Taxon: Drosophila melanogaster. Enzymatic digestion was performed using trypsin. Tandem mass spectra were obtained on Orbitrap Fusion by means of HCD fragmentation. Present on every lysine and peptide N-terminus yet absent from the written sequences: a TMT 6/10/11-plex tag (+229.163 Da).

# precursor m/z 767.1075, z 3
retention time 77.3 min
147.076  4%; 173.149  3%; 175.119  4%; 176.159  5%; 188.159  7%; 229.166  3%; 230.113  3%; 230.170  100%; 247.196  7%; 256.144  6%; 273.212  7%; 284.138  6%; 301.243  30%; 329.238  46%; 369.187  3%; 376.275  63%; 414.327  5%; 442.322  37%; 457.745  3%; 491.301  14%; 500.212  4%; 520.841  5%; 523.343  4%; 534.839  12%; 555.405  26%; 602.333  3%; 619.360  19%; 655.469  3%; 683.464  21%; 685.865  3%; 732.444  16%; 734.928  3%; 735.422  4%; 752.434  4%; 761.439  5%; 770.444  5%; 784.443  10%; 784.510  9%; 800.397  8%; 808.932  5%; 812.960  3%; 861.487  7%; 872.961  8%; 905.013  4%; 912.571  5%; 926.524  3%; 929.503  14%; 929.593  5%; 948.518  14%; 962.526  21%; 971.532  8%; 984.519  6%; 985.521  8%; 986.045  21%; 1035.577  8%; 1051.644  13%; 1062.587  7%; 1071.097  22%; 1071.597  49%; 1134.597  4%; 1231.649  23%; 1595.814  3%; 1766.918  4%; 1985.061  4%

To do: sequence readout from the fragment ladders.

Precursor: m/z 767.1075; charge: 3+; neutral mass: 2298.301 Da.

y series from the C-terminal end, starting value H2O + H+ (19.018):
y1 376.275: +357.257 = K(+229.16)
y2 491.301: +115.026 = D
y3 619.360: +128.059 = Q
y4 732.444: +113.084 = L/I
y5 861.487: +129.043 = E
y6 948.518: +87.031 = S
y7 1134.597: +186.079 = W
y8 1231.649: +97.052 = P
The gap from the last y ion to the whole peptide (MH+) is 1067.66, which corresponds to an open gap

b ions: N-terminus first, starting mass one proton (1.007):
b1 329.238: +328.231 = V with the terminal +229.16
b2 442.322: +113.084 = L/I
b3 555.405: +113.083 = L/I
b4 683.464: +128.059 = Q
b5 784.510: +101.046 = T
b6 912.571: +128.061 = Q

The complement of y 1231.649 lies 156.10 from b 912.571: R

The match is the peptide VIIQTQRPWSEIQDK. Its calculated mass is 2298.310 Da. Note that the steps do not separate L from I.

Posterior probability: 0.99
Peaks accounted for:
- 230.113: int. QT
- 230.170: tag ion
- 256.144: int. PW-CO
- 284.138: int. PW
- 301.243: a1
- 329.238: b1
- 376.275: y1
- 414.327: a2
- 442.322: b2
- 491.301: y2
- 500.212: int. PWSE
- 534.839: b7 2+
- 555.405: b3
- 602.333: y3-NH3
- 619.360: y3
- 655.469: a4
- 683.464: b4
- 685.865: y9-NH3 2+
- 732.444: y4
- 761.439: precursor-NH3 3+
- 784.443: b11 2+
- 784.510: b5
- 808.932: y11 2+
- 861.487: y5
- 872.961: y12 2+
- 905.013: b13 2+
- 912.571: b6
- 929.503: y13 2+
- 948.518: y6
- 962.526: b14 2+
- 986.045: y14 2+
- 1051.644: b7-NH3
- 1134.597: y7
- 1231.649: y8